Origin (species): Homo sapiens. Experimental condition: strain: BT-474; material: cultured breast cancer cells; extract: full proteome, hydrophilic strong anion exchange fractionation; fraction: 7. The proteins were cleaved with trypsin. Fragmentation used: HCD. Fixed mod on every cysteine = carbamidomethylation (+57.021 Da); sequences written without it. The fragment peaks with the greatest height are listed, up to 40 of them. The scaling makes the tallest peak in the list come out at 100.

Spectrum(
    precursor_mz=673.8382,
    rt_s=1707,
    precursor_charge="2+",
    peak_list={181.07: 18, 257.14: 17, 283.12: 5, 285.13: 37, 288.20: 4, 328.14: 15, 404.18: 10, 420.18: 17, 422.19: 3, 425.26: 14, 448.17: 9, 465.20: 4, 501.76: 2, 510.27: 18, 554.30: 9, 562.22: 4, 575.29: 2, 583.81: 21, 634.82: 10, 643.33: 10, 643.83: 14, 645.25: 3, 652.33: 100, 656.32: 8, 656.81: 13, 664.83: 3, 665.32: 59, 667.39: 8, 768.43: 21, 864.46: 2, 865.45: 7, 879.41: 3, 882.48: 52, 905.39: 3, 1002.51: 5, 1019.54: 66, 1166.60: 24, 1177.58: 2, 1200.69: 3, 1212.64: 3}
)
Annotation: 288.20 is y2 +LR, 425.26 is y3 +H, 554.30 is y4 +E, 667.39 is y5 +L, 768.43 is y6 +T, 882.48 is y7 +N, 1019.54 is y8 +H, 510.27 is y8^2+, 1166.60 is y9 +F, 583.81 is y9^2+, 328.14 is b2 +(+43.01)-HF, 465.20 is b3 +H, 864.46 is y7-18, 865.45 is y7-17, 1002.51 is y8-17, 501.76 is y8-17^2+, 575.29 is y9-17^2+, 562.22 is b4-17, 905.39 is b7-17, 664.83 is prec-18^2+, 665.32 is prec-17^2+, 257.14 is internal-FH-28, 285.13 is internal-FH
Proposed peptide: (+43.01)-HFHNTLEHLR
Reliability: 99%
Formula: C59H87N21O16; Monoisotopic mass: 1345.6640 Da; Precursor mass error: -1.6 ppm; Protein: Vacuolar protein sorting-associated protein 35 (VPS35, Q96QK1); Residues: 769-778; Taxon: Homo sapiens; Neutral mass: 1345.662 Da